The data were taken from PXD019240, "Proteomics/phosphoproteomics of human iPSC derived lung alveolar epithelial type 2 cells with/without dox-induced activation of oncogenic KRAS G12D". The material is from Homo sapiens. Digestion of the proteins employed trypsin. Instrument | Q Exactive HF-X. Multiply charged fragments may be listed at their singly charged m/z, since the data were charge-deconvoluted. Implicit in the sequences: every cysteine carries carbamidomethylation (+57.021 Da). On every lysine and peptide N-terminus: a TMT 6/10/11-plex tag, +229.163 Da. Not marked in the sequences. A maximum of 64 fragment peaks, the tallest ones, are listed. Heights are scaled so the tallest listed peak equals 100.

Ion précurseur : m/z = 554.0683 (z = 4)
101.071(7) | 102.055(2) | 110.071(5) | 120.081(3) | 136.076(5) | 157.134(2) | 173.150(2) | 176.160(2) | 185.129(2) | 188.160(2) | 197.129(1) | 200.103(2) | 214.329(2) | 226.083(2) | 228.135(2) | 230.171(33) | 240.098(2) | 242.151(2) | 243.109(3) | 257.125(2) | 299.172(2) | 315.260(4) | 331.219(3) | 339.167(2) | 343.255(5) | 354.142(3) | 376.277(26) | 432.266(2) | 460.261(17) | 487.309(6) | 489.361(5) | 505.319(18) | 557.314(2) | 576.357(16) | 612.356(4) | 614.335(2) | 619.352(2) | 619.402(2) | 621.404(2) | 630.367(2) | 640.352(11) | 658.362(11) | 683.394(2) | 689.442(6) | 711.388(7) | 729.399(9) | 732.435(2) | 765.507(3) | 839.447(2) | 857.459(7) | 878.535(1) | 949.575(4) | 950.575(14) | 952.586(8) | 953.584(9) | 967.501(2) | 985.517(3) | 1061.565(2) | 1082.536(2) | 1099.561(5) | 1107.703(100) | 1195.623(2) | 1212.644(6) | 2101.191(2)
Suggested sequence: TEPTAQQNLALQLAEK
Confidence: 0.99
Modifications: only the fixed ones
Molecular formula: C91[13C]8H167N23[15N]2O31
Error: -1.3 ppm
Explained intensity: 49%
Bond coverage: 13 of 15
Precursor neutral mass: 2212.244 Da
Order taken from the database: A10-Q12
Matched peaks: cleaved tag (230.171); y1 (376.277); y2 (505.319); b2 (460.261); y3 (576.357); b4 (658.362); b4-H2O (640.352); b5 (729.399); immonium Q (101.071); b5-H2O (711.388); b6 (857.459); y4 (689.442); y2-H2O (487.309); b9 (1212.644); b8 (1099.561); b1 (331.219); b7 (985.517); b6-H2O (839.447); a2 (432.266); a4 (630.367); b8-NH3 (1082.536); int(NLA) (299.172); b9-NH3 (1195.623); b7-H2O (967.501); immonium E (102.055); b3 (557.314)